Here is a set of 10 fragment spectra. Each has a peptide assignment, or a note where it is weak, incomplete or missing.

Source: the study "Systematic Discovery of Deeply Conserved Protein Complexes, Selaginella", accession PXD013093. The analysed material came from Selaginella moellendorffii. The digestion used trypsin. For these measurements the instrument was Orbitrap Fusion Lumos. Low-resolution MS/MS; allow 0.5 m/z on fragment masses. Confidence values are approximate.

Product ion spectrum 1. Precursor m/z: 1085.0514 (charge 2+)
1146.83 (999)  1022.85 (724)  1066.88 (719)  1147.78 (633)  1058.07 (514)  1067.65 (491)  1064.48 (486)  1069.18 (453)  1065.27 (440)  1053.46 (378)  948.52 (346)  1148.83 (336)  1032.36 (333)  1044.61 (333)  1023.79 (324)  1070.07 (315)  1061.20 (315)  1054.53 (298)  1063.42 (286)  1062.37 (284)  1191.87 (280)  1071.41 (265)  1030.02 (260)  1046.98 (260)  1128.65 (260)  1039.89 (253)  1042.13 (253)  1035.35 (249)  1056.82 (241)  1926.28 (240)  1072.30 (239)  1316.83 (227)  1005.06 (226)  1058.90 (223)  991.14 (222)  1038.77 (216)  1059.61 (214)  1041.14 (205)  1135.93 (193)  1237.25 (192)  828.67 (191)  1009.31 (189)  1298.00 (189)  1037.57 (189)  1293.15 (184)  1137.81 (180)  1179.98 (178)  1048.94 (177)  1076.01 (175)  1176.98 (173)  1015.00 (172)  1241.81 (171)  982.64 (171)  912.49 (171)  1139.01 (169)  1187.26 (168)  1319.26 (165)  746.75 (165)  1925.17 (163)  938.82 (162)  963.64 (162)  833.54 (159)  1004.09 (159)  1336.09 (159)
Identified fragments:
  1022.85 y_10
  1137.81 y_11 +D
  1041.14 y_19(2+)
  833.54 b_7
  1316.83 b_12
  912.49 b_8-18
  1128.65 b_10-18
  1023.79 y_10 M+1
Proposed peptides:
1. SFEIAERPTDGISSLSFSPK selected as M+1 - 0.50
Measured neutral mass: 2168.088 Da (M+1 peak)

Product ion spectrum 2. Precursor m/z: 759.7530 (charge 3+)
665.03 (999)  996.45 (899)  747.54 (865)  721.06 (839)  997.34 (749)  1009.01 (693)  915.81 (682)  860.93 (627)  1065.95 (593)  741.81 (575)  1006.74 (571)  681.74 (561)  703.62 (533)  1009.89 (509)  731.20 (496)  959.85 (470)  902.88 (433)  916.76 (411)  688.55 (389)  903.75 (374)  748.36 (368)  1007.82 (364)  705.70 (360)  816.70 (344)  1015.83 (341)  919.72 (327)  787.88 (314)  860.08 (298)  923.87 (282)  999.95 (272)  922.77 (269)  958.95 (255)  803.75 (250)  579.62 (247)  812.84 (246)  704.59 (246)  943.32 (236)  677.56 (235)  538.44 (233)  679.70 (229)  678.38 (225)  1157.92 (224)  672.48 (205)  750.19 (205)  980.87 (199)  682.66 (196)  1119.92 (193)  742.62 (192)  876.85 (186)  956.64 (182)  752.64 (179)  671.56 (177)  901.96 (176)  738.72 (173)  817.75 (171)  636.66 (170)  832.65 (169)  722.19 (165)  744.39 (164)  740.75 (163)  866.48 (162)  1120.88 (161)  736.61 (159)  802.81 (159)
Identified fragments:
  832.65 y_7
  919.72 y_8 +S
  1006.74 y_9 +S
  1119.92 y_10 +L
  816.70 b_7
  915.81 b_8 +V
  636.66 b_11(2+) +N(deam)QL
  703.62 y_6 or b_6
  817.75 b_7 M+1
  916.76 b_8 M+1
  1007.82 y_9 M+1
  1120.88 y_10 M+1
Proposed peptides:
1. IFISELLVN(deam)QLSSESQEVIK - 0.25
2. IFISELLVNQLSSESQEVIK selected as M+1 - 0.25
3. IFISELLVNQ(deam)LSSESQEVIK - 0.10
A deamidated peptide is hard to tell from a heavier isotope of the unmodified one.
Measured neutral mass: 2276.237 Da

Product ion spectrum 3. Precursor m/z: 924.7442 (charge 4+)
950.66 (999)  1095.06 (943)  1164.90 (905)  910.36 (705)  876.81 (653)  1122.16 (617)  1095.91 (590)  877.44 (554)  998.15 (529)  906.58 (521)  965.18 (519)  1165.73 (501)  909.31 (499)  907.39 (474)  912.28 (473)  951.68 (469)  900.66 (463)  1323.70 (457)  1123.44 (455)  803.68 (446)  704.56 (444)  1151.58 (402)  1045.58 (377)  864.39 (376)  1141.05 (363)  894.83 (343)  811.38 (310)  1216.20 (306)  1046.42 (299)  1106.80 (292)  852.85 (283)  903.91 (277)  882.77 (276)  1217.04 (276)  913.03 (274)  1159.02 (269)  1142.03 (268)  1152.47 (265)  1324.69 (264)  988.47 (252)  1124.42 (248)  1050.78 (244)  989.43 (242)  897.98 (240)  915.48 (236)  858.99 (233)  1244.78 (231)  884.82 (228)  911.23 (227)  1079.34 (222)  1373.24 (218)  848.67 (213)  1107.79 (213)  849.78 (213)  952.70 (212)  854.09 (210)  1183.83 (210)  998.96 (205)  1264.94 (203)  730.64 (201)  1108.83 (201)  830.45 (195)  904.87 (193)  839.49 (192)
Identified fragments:
  704.56 y_7
  803.68 y_8 +V
  950.66 y_9 +F
  1106.80 y_11 +GV
  1264.94 y_13 +GT
  882.77 b_8
  1045.58 b_19(2+)
  1216.20 b_22(2+) +VIE
  1244.78 b_23(2+) +G
  1323.70 b_25(2+) +TG
  965.18 b_27(3+) +VF
  1079.34 b_30(3+) +VDQ
  1164.90 b_33(3+) +EGA
  951.68 y_9 M+1
  1107.79 y_11 M+1
Proposed peptides:
1. VVSN(deam)RDPLKLPWGELGVDLVIEGTGVFVDQEGAGK selected as M+1 - 0.75
2. VVSNRDPLKLPWGELGVDLVIEGTGVFVDQEGAGK selected as M+2 - 0.15
A deamidated peptide is hard to tell from a heavier isotope of the unmodified one.
Measured neutral mass: 3694.948 Da (M+1 peak)

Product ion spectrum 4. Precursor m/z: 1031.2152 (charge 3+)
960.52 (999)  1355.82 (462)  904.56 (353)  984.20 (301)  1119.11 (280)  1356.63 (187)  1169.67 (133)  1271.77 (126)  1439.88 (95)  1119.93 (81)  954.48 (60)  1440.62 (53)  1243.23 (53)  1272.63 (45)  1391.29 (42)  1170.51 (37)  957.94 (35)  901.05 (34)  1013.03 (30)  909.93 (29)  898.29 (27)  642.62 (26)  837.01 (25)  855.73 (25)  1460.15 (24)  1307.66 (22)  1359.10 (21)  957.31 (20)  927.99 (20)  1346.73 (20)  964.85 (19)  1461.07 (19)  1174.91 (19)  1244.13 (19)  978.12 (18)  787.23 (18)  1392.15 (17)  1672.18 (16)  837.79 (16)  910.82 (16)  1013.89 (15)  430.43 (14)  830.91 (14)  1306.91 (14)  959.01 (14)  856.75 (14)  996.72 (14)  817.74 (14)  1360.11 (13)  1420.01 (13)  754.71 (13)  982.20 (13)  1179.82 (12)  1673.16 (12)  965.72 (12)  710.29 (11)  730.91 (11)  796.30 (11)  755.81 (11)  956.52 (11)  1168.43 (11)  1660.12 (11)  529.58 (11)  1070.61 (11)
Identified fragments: no ion series assigned
Proposed peptides: no peptide assigned
Measured neutral mass: 3090.624 Da

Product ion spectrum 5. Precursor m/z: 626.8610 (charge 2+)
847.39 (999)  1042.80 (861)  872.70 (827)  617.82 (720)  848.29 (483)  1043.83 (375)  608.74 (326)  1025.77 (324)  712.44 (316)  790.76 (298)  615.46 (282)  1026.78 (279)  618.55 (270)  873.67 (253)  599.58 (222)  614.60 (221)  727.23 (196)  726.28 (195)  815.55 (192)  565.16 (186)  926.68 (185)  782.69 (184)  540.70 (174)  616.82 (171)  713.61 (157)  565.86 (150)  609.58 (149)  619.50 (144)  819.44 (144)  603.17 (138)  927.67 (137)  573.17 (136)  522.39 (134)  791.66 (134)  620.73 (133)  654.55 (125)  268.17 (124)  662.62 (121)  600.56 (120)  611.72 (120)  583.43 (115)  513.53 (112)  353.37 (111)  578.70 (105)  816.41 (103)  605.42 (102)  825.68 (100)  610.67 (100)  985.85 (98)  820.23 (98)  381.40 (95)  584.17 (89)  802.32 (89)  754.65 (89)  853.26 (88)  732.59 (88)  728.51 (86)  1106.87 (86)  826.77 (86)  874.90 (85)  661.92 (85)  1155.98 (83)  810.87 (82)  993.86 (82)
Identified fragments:
  712.44 y_6
  825.68 y_7 +L
  926.68 y_8 +T
  1025.77 y_9 +V
  513.53 y_9(2+)
  540.70 b_5
  728.51 b_7 +ST
  617.82 prec-18(2+)
  713.61 y_6 M+1
  927.67 y_8 M+1
Proposed peptides:
1. LIVTLSTYVDK selected as M+1 - 0.90
Modifications: none
Explained intensity: 18%
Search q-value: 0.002
Measured neutral mass: 1251.707 Da (M+1 peak)

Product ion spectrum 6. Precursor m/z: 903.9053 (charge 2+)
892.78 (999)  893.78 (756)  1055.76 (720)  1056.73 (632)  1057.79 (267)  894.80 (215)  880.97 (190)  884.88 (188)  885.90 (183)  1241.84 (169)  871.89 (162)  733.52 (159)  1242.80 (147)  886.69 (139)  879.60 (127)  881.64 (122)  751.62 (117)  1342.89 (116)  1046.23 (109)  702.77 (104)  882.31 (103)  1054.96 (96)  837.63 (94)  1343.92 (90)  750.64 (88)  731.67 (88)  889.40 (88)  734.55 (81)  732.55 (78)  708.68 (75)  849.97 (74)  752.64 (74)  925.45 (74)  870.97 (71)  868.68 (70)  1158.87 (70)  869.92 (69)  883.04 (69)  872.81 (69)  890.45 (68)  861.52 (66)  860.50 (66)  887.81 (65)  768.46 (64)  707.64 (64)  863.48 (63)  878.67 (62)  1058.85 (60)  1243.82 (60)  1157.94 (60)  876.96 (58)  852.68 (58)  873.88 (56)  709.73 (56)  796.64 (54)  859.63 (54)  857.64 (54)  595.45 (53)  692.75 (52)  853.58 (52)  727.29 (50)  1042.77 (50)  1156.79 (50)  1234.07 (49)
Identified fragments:
  595.45 y_5
  892.78 y_8 +PEA
  1055.76 y_9 +Y
  1241.84 y_10 +W
  1342.89 y_11 +T
  751.62 b_6
  733.52 b_6-18
  752.64 b_6 M+1
  1242.80 y_10 M+1
  1343.92 y_11 M+1
Proposed peptides:
1. MGFQTWYPEAGEAYR selected as M+1 - 0.45
Measured neutral mass: 1805.796 Da (M+1 peak)

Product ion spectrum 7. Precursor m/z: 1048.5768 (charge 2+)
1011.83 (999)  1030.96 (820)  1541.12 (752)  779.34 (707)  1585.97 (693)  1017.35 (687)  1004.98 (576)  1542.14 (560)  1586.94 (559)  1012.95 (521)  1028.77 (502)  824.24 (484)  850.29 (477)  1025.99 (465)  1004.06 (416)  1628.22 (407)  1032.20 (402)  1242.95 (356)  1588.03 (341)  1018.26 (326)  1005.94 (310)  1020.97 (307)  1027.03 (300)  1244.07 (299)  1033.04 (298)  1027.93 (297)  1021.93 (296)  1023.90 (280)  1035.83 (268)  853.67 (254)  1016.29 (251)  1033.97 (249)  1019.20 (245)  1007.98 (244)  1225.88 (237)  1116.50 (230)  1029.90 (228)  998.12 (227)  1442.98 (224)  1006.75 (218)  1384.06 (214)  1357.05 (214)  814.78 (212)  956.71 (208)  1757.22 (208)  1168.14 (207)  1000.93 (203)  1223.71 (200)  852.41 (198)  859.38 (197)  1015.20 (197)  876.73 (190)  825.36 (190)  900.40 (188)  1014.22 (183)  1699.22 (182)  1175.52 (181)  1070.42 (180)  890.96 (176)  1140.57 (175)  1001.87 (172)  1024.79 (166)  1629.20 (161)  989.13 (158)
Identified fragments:
  1242.95 y_12
  1357.05 y_13 +N
  1541.12 y_15 +PS
  1628.22 y_16 +S
  814.78 y_16(2+)
  1699.22 y_17 +A
  850.29 y_17(2+)
  853.67 b_9
  1225.88 y_12-17
  1244.07 y_12 M+1
  1542.14 y_15 M+1
  1629.20 y_16 M+1
Proposed peptides:
1. ALLVASPSNPVGNSLQADTLK selected as M+1 - 0.35
Measured neutral mass: 2095.139 Da (M+1 peak)

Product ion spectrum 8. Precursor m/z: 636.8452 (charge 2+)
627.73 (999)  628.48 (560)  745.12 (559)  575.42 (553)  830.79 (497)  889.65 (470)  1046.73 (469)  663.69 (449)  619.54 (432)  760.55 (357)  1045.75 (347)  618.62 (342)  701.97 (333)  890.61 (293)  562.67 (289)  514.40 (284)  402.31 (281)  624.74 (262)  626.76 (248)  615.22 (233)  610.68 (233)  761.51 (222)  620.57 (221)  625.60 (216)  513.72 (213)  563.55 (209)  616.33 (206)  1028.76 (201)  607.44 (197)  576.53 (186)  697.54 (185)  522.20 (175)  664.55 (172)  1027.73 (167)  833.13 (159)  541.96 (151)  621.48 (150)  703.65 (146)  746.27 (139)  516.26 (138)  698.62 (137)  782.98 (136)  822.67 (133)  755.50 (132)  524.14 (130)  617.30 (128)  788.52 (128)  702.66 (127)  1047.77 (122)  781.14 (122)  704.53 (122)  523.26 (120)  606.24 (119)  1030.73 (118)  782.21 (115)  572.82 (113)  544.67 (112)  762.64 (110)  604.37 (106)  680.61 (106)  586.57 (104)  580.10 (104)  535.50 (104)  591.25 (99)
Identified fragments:
  575.42 y_5
  703.65 y_6 +Q
  760.55 y_7 +G
  889.65 y_8 +E
  1045.75 y_10 +GV
  580.10 y_11(2+) +I
  697.54 b_7
  680.61 b_7-17
  627.73 prec-18(2+)
  576.53 y_5 M+1
  761.51 y_7 M+1
  890.61 y_8 M+1
Proposed peptides:
1. LIGVEGQPTAMR selected as M+1 - 0.99
Modifications: none
Explained intensity: 27%
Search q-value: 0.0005
Measured neutral mass: 1271.676 Da (M+1 peak)

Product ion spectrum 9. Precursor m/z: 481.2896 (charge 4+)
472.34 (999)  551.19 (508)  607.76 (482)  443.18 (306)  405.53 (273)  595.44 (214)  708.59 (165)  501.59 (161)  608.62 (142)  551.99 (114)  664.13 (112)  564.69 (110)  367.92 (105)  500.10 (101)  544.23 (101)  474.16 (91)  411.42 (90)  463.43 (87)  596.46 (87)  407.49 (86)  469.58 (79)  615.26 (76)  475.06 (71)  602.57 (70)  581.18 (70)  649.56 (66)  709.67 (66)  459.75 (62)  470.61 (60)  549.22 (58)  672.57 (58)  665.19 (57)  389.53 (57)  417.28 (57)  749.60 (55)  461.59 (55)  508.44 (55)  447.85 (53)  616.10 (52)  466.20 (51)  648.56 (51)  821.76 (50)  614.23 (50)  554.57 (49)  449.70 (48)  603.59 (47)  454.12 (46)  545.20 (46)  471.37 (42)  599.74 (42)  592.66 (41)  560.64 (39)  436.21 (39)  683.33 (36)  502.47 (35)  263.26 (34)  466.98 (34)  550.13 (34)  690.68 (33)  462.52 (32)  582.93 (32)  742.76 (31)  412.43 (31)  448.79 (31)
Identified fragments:
  407.49 y_3 +YPK
  508.44 y_4 +T
  595.44 y_5 +S
  708.59 y_6 +L
  821.76 y_7 +L
  411.42 y_7(2+)
  501.59 b_10(2+)
  551.19 b_11(2+) +V
  367.92 b_11(3+)
  607.76 b_12(2+) +L
  405.53 b_12(3+)
  664.13 b_13(2+) +L
  443.18 b_13(3+)
  472.34 b_14(3+) +S
  596.46 y_5 M+1
  709.67 y_6 M+1
Proposed peptides:
1. KPHILVNAAGVLLSTYPK selected as M+1 - 0.95
Modifications: none
Explained intensity: 58%
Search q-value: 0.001
Measured neutral mass: 1921.129 Da (M+1 peak)

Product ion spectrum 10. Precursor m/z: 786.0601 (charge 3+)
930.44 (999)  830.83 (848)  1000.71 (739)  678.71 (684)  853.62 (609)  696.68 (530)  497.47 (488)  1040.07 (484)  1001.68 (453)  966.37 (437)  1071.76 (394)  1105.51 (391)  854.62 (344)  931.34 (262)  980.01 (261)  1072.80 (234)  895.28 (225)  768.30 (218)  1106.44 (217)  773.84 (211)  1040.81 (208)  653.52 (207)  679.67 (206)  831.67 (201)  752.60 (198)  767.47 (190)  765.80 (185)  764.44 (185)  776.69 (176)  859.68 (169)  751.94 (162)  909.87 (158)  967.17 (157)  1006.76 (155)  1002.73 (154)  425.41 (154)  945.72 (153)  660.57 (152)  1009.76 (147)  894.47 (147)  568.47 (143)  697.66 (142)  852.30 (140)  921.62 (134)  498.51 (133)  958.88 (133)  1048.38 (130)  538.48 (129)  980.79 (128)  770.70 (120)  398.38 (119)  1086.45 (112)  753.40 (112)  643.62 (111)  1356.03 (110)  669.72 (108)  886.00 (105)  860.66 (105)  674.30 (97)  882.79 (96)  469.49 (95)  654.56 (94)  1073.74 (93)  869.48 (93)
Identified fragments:
  425.41 y_3 +FMK
  538.48 y_4 +I
  653.52 y_5 +D
  853.62 y_7 +AE
  1000.71 y_8 +F
  1071.76 y_9 +A
  830.83 y_14(2+)
  895.28 y_15(2+) +Q
  930.44 y_16(2+) +A
  980.01 y_17(2+) +V
  398.38 b_5
  497.47 b_6 +V
  568.47 b_7 +A
  696.68 b_8 +Q
  1009.76 b_11 +SPE
  643.62 b_13(2+) +FQ(deam)
  752.60 b_15(2+) +AF
  966.37 b_19(2+)
  1040.07 b_20(2+) +F
  1105.51 b_21(2+) +M
  469.49 a_6
  498.51 b_6 M+1
  654.56 y_5 M+1
  697.66 b_8 M+1
  854.62 y_7 M+1
  1001.68 y_8 M+1
  1072.80 y_9 M+1
Proposed peptides:
1. AIAAAVAQSPEFQ(deam)AFAEDIFMK - 0.85
2. AIAAAVAQ(deam)SPEFQAFAEDIFMK - 0.10
Positional isomers that this scan does not fully resolve.
Modifications: deamidation on Q13
Precursor error: +5.4 ppm
Explained intensity: 60%
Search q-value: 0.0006
Measured neutral mass: 2355.158 Da